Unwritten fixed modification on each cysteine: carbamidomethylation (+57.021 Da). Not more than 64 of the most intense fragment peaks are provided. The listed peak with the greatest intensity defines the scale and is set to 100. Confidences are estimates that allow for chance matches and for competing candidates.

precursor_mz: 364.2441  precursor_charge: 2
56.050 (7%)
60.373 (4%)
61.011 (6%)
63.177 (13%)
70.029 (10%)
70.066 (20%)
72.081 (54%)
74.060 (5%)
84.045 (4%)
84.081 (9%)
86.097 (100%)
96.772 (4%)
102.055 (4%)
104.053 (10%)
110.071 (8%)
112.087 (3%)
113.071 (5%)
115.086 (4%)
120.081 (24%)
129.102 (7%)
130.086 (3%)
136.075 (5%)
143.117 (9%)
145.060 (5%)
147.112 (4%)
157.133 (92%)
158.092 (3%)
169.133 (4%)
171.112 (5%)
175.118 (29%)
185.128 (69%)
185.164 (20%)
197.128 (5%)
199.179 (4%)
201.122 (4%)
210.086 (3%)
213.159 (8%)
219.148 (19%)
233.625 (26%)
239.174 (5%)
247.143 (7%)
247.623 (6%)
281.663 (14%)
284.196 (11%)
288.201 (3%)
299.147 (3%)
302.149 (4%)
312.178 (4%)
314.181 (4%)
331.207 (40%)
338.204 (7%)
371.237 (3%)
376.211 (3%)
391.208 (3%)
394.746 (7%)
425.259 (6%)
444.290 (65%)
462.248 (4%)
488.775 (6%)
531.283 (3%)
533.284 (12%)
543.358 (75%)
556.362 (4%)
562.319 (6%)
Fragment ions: Imm-V at 72.081 | Imm-L/I at 86.097 | Imm-R-NH3 at 112.087 | internal-LG-CO at 143.117 | a2 at 157.133 | y1-NH3 at 158.092 | internal-LG at 171.112 | y1 at 175.118 | b2 at 185.128 | internal-LV-CO at 185.164 | internal-LV at 213.159 | b3 at 284.196 | y3-NH3 at 314.181 | y3 at 331.207 | y4 at 444.290 | y5 at 543.358
Plausible peptides:
1. ALVLGVR (fairly confident, 95%)
PTMs: none | Molecular formula: C33H62N10O8 | Explained intensity: 63% | Bonds covered: 4 of 6 | Measured neutral mass: 726.474 Da | Order not shown by the fragments: A1-L2, G5-V6

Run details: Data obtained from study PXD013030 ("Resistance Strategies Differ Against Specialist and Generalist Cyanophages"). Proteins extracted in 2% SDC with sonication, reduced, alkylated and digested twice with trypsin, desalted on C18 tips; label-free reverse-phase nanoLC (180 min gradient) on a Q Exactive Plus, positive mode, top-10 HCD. Experimental condition: organism: Synechococcus; treatment: cyanophage infection. The digest was prepared with trypsin. Which fragmentation method? HCD.